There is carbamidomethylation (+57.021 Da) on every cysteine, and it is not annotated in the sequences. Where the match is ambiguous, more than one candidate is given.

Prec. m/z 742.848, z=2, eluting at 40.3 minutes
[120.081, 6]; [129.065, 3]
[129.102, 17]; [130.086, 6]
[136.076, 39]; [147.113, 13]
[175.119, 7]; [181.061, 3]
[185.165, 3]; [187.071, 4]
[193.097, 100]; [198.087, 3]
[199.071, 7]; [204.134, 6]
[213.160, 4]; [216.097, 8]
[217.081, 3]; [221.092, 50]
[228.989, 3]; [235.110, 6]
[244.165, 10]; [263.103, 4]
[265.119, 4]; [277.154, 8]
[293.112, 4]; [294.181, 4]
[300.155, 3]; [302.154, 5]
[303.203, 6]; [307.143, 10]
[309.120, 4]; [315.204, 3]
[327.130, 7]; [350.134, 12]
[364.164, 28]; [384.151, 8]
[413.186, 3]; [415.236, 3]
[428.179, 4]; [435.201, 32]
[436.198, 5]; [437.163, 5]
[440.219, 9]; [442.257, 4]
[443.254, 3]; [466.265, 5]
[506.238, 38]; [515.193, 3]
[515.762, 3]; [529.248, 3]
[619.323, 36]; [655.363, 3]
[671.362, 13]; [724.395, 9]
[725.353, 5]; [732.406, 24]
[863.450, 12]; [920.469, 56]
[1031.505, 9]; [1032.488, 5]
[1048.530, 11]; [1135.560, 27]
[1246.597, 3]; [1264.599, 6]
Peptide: GYESQGMILAAGCK 99%
Monoisotopic mass: 1483.6799 Da
Share of listed intensity explained: 77%
Backbone bonds with an ion: 12 of 13
Residues the ladder does not order: G1-Y2
Fragment ions: 129.065 is internal-AG | 129.102 is y1-H2O | 130.086 is y1-NH3 | 136.076 is Y immonium | 147.113 is y1 | 193.097 is a2 | 198.087 is internal-SQ-H2O | 199.071 is internal-ES-H2O | 216.097 is internal-SQ | 217.081 is internal-ES | 221.092 is b2 | 265.119 is internal-YE-CO | 293.112 is internal-YE | 302.154 is internal-GMI | 307.143 is y2 | 350.134 is b3 | 364.164 is y3 | 415.236 is internal-GMIL | 435.201 is y4 | 437.163 is b4 | 506.238 is y5 | 619.323 is y6 | 732.406 is y7 | 863.450 is y8 | 920.469 is y9 | 1031.505 is y10-NH3 | 1032.488 is b10-H2O | 1048.530 is y10 | 1135.560 is y11 | 1246.597 is y12-H2O | 1264.599 is y12

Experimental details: Experimental condition: organism: Metallosphaera javensis and Candidatus Micrarchaeota ARM-1; material: whole cells; treatment: co-culture with symbiont ARM-1. The protease here was trypsin. Instrument = Orbitrap Exploris 480; fragmentation = HCD.